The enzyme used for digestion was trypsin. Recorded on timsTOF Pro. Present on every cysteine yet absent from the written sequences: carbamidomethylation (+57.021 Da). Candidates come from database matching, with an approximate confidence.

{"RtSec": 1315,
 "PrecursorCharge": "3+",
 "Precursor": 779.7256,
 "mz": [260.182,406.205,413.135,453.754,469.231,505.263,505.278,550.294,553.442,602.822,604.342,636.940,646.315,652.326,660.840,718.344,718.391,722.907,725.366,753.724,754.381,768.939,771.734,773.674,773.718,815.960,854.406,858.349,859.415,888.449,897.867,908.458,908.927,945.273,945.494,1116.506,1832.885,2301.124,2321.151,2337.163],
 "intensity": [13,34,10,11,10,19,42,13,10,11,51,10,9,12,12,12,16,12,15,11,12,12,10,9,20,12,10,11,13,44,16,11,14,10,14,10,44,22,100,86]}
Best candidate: QNELIHGIGIEDENGNVVGSSR - 0.60
Peaks accounted for:
2337.163 precursor
604.342 y6
888.449 b8-NH3
1832.885 b17
505.278 y5
406.205 y4
773.718 precursor-H2O^3
718.391 y7
945.494 b9-NH3
718.344 b6-NH3
602.822 b11^2
1116.506 y11-NH3